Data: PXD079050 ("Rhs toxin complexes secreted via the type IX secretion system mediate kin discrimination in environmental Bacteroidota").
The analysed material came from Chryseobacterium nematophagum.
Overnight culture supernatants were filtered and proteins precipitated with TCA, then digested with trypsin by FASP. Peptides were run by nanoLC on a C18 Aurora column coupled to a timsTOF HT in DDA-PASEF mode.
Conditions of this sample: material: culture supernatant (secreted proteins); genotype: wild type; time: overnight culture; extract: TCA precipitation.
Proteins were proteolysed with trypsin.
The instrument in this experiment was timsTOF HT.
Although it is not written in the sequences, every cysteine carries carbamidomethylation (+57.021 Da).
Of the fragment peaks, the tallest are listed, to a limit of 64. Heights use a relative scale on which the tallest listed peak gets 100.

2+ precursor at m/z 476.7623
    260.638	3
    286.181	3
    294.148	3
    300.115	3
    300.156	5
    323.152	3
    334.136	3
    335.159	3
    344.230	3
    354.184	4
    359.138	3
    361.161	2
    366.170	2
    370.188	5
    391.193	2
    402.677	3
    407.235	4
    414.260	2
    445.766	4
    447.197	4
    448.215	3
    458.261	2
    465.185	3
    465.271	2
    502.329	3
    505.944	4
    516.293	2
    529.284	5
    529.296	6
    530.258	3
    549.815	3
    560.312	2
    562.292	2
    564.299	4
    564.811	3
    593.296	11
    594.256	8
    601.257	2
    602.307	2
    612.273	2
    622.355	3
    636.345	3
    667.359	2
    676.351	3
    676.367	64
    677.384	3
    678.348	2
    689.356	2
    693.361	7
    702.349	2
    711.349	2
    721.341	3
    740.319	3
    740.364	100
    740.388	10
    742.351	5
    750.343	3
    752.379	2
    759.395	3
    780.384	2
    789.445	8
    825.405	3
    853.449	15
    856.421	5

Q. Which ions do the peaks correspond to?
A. 294.148 [y2], 407.235 [y3], 593.296 [y5], 740.364 [y6], 853.449 [y7], 529.296 [y5-CH4SO], 676.367 [y6-CH4SO], 789.445 [y7-CH4SO], 300.156 [internal DAL]

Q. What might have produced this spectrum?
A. VIFDALM(ox)K (confidence 95%)